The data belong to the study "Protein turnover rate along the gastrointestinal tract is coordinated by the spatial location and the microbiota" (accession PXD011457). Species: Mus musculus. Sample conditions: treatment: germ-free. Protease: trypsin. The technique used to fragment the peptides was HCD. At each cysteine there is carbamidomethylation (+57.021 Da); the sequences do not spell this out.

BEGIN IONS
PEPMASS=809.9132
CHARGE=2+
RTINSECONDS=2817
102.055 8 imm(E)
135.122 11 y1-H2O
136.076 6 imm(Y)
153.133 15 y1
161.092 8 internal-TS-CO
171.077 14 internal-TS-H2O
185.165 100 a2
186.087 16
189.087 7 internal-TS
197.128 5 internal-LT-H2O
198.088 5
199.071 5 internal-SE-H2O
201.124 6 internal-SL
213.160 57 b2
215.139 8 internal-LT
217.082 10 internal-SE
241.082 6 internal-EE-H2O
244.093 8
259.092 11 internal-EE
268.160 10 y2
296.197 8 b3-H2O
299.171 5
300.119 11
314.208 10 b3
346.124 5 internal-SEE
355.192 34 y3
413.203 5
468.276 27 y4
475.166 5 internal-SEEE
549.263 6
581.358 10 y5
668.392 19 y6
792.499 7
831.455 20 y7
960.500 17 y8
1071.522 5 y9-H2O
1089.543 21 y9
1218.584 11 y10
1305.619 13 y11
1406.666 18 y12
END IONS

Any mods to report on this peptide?
Yes, specifically a heavy SILAC label on K14.

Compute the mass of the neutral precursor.
Taking the proton mass 1.00728 off the m/z and then multiplying by 2 gives 1617.812 Da.

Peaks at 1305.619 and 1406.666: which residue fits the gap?
With a residue mass of 101.048, threonine (T) matches the gap of 101.047.

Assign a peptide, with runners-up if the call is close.
VLTSEEEYSLLSDK[Label:13C(6)]
Assignment confidence: very strong, 99%
Other candidates: none